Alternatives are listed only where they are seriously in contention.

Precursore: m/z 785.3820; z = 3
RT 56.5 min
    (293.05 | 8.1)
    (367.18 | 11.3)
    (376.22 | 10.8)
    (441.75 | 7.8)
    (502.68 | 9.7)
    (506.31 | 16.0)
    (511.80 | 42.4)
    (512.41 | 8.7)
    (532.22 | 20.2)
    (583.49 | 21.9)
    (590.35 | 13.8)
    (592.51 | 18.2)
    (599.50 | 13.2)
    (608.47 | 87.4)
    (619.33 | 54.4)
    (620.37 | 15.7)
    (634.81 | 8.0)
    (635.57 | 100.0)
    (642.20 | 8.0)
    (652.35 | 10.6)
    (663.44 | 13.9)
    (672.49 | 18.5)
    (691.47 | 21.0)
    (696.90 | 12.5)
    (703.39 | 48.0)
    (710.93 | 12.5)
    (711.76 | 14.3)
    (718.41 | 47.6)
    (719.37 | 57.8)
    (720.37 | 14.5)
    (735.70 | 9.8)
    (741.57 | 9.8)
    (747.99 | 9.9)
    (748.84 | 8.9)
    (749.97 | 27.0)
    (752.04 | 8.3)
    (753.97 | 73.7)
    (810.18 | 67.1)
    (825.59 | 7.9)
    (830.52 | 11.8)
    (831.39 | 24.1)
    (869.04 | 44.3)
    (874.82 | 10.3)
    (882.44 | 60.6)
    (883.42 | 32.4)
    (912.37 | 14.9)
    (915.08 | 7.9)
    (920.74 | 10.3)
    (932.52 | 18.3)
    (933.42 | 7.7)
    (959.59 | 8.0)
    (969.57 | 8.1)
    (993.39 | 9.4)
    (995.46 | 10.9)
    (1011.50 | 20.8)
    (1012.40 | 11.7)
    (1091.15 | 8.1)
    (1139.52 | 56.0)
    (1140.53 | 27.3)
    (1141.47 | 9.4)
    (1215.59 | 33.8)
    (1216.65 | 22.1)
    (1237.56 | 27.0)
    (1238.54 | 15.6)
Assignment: [TMT6plex]-MSAAEYEQPDATLVSDELR
Probability: 99%
PTMs: a TMT 6/10/11-plex tag on the N-terminus
Bond coverage: 11 of 18
From protein: Uncharacterized protein (PECAL_2P28350, A0A8J2SDN4)
Organism: Pelagomonas calceolata
Measured neutral mass: 2353.124 Da
Residues whose order the peaks leave open: M1-A4, P9-A11, E17-R19
Peaks accounted for: {"532.22": "y4", "619.33": "y5", "718.41": "y6", "831.39": "y7", "932.52": "y8", "1215.59": "y11", "608.47": "y11++", "672.49": "y12++", "590.35": "b4", "719.37": "b5", "882.44": "b6", "441.75": "b6++", "1011.50": "b7", "1139.52": "b8", "711.76": "b11++", "969.57": "b16++", "599.50": "y11-H2O++", "993.39": "b7-H2O", "620.37": "y5 M+1", "720.37": "b5 M+1", "883.42": "b6 M+1", "933.42": "y8 M+1", "1012.40": "b7 M+1", "1140.53": "b8 M+1", "1216.65": "y11 M+1"}

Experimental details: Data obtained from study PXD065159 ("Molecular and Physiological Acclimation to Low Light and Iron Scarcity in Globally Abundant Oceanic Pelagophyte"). The sample derives from Pelagomonas calceolata. Sample conditions: strain: CCMP1756; material: cells; medium: Aquil synthetic seawater; mixed conditions: iron replete, deplete and resupply at high and low light, day and night, plus pooled reference; fraction: 9. The proteins had been digested by trypsin. Instrument: LTQ Orbitrap Velos, CID. Fragment m/z values are accurate only to about 0.5.